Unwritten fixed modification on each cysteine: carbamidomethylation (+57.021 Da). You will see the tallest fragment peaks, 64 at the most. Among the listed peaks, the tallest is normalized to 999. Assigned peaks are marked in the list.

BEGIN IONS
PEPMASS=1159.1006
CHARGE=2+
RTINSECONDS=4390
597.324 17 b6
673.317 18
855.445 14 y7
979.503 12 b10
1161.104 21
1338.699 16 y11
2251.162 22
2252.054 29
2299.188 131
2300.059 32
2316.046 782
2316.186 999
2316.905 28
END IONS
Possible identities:
#1 EPVTLGPDAVPICLPQQHFAK | toss-up, 60%

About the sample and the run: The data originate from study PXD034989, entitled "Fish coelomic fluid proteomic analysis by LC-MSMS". The proteins had been digested by trypsin. Mass spectrometer used: timsTOF Pro.